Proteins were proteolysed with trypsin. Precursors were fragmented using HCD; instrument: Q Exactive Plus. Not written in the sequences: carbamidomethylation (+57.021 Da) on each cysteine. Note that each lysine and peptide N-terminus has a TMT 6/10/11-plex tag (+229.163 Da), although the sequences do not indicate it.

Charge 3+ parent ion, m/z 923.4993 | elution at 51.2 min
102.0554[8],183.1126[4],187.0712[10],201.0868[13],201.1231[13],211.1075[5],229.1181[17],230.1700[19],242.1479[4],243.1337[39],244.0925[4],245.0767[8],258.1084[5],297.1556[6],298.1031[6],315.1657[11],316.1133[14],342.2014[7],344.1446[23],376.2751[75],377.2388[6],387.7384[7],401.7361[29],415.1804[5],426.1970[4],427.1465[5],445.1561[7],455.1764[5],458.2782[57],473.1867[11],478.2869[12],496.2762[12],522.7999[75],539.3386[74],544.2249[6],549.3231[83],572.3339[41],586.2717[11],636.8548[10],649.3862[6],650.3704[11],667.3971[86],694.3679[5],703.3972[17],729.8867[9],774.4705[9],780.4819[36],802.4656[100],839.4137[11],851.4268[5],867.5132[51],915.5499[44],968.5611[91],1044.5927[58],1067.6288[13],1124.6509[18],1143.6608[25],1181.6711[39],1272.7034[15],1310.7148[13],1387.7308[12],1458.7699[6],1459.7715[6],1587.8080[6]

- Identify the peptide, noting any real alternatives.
  FTAPGVLEVEDAEGGVTSIQYK (high, 99%)

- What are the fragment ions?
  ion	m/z
imm. E	102.0554
int VT-H2O	183.1126
int DA	187.0712
int AE	201.0868
int VT	201.1231
int EV-H2O	211.1075
int EV	229.1181
tag ion	230.1700
int IQ	242.1479
int LE	243.1337
int EGG	244.0925
int ED	245.0767
int AEG	258.1084
int EDA-H2O	298.1031
int GGVT	315.1657
int EDA	316.1133
int VLE	342.2014
int VED	344.1446
y1	376.2751
b1	377.2388
int VEDA	415.1804
int EDAE	445.1561
int EVED	473.1867
b2	478.2869
int PGVLE	496.2762
y2	539.3386
b3	549.3231
y3-H2O	649.3862
y3-NH3	650.3704
y3	667.3971
b5	703.3972
a6	774.4705
y4	780.4819
b6	802.4656
y5	867.5132
b7	915.5499
y6	968.5611
b8	1044.5927
y7	1067.6288
y8	1124.6509
b9	1143.6608
y9	1181.6711
b10	1272.7034
y10	1310.7148
b11	1387.7308
b12	1458.7699
b12 iso1	1459.7715
b13	1587.8080

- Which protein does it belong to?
  NAD(P)/FAD-dependent oxidoreductase (E8L03_06070, A0ABX6NKQ7), residues 117 to 138.

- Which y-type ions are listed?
  y1, y2, y3, y4, y5, y6, y7, y8, y9 and y10.

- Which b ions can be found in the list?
  b1, b2, b3, b5, b6, b7, b8, b9, b10, b11, b12 and b13.

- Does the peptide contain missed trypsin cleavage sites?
  Zero missed sites.